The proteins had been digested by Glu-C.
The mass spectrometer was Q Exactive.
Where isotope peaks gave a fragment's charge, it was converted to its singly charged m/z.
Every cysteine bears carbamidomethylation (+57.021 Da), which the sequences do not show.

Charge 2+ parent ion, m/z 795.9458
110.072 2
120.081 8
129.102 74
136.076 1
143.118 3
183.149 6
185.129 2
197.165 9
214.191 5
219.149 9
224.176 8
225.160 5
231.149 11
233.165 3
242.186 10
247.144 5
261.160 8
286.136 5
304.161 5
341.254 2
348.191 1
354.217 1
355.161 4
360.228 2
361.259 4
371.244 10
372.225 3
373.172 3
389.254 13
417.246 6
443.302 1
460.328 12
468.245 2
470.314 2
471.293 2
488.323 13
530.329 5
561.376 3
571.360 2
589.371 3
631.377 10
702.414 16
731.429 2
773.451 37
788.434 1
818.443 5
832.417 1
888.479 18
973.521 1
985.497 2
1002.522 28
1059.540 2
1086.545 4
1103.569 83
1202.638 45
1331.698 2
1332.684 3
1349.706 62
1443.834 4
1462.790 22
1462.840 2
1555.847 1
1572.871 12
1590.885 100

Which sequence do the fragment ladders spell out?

The precursor's neutral mass is 1589.877 Da, given m/z 795.9458 and charge 2+.

y series, C-terminal residue first, counted from water plus a proton (19.018):
y2 304.161: +285.143 = perhaps E + R, or V + W (order unknown)
y3 417.246: +113.085 = L/I
y4 530.329: +113.083 = L/I
y5 631.377: +101.048 = T
y6 702.414: +71.037 = A
y7 773.451: +71.037 = A
y8 888.479: +115.028 = D
y9 1002.522: +114.043 = N
y10 1103.569: +101.047 = T
y11 1202.638: +99.069 = V
y12 1349.706: +147.068 = F
y13 1462.790: +113.084 = L/I
From the final y ion to the whole peptide (MH+): 128.09 = K

b ladder as read from the N-terminus, with a proton (1.007) as the base:
b2 242.186: +241.179 = perhaps K + L/I (order unknown)
b3 389.254: +147.068 = F
b4 488.323: +99.069 = V
b5 589.371: +101.048 = T
b7 818.443: +229.072 = perhaps D + N (order unknown)
b(n) 1443.834: +625.391 = a stretch that the mass alone does not identify
The gap from the last b ion to the whole peptide (MH+, less water) is 129.04, which corresponds to E

b 1443.834 plus y 304.161 differs from the neutral mass plus two protons by 156.10 = R

Spectrum assigned to KLFVTNDAATILRE (calc. 1589.878 Da). These steps cannot tell L from I.

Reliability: 99%
Peak assignments: 1590.885 -> p, 1103.569 -> y10, 1349.706 -> y12, 1202.638 -> y11, 773.451 -> y7, 1002.522 -> y9, 1462.790 -> y13, 888.479 -> y8, 702.414 -> y6, 389.254 -> b3, 488.323 -> b4, 460.328 -> a4, 371.244 -> b3-18, 242.186 -> b2, 631.377 -> y5, 219.149 -> FV-28 internal, 261.160 -> LF internal, 224.176 -> b2-18, 120.081 -> imm. F, 417.246 -> y3, 304.161 -> y2, 247.144 -> FV internal, 530.329 -> y4, 225.160 -> b2-17, 214.191 -> a2, 818.443 -> b7, 1443.834 -> b13, 361.259 -> a3, 1086.545 -> y10-17, 233.165 -> LF-28 internal, 589.371 -> b5, 1332.684 -> y12-17, 561.376 -> a5, 372.225 -> b3-17, 571.360 -> b5-18, 360.228 -> LFV internal, 471.293 -> b4-17, 985.497 -> y9-17, 470.314 -> b4-18, 1331.698 -> y12-18, 348.191 -> FVT internal